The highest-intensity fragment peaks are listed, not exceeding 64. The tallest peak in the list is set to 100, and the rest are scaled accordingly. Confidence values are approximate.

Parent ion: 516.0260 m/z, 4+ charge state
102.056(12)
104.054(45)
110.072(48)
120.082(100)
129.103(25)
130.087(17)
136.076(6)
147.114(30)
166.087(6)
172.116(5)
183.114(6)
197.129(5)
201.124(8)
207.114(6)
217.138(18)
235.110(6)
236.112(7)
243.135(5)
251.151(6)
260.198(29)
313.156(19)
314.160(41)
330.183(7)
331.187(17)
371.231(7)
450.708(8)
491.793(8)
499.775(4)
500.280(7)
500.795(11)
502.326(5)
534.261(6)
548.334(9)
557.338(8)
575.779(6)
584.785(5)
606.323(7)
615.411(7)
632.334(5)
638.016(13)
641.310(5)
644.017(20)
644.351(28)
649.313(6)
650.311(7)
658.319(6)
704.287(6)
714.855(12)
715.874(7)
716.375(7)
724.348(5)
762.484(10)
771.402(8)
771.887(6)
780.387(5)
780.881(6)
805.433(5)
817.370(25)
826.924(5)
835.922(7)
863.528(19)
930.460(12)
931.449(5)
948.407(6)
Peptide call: MLRTESDDLHTFLLEIK
Assignment confidence: very strong
Mods: none
Precursor error: +6.6 ppm
Explained intensity: 65%
Protein match: Nuclear pore complex protein Nup214 (NUP214, P35658)
Neutral mass: 2060.075 Da
Residues whose order the peaks leave open: T4-E5, S6-D8, L14-E15
Ion assignments: 102.056 (immonium E); 104.054 (immonium M); 110.072 (immonium H); 120.082 (immonium F); 129.103 (y1-H2O); 130.087 (y1-NH3); 147.114 (y1); 201.124 (b3++); 217.138 (a2); 243.135 (b4-NH3++); 251.151 (internal-LH); 260.198 (y2); 371.231 (y3-H2O); 491.793 (y8-H2O++); 500.795 (y8++); 502.326 (y4); 548.334 (y9-H2O++); 557.338 (y9++); 606.323 (y15+++); 615.411 (y5); 641.310 (b11-H2O++); 644.017 (y16+++); 644.351 (y16+++ M+1); 650.311 (b11++); 715.874 (y12++); 716.375 (y12++ M+1); 762.484 (y6); 771.402 (y13-H2O++); 771.887 (y13-NH3++); 780.387 (b13++); 863.528 (y7); 948.407 (b8)

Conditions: Derived from Homo sapiens. Recorded for this sample: extract: whole proteome; method: triplex SILAC (light/medium/heavy), basic reversed-phase fractionation, Q Exactive; silac mix: light DMSO, medium lenalidomide 1 uM, heavy lenalidomide 10 uM; fraction: 15. Proteolytic enzyme: trypsin. Fragmentation | HCD.